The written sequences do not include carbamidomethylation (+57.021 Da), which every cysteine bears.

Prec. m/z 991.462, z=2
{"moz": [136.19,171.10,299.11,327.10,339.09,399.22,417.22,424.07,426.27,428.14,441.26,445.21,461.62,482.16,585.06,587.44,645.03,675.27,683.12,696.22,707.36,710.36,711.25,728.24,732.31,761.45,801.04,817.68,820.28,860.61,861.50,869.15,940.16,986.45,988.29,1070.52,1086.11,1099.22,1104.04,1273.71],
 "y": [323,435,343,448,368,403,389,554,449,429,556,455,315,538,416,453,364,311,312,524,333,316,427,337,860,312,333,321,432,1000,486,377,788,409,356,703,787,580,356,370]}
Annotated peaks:
482.16 → y4+
732.31 → y6+
171.10 → b2+
339.09 → b4-NH3+
136.19 → imm. Y
Assignment: AVANLYQVDFESYGYDK [90%]
Molecular formula: C91H128N20O30 | Calculated mass: 1980.9105 Da | Share of listed intensity explained: 14% | Bonds covered: 3 of 16 | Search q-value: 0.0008 | Species: Trichodesmium erythraeum | Neutral mass: 1980.909 Da

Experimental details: Taxon: Trichodesmium erythraeum IMS101. Recorded for this sample: strain: IMS101. Protein digestion was performed with trypsin. MS/MS acquired on Orbitrap Fusion. MS2 resolution: low (0.5 m/z tolerance).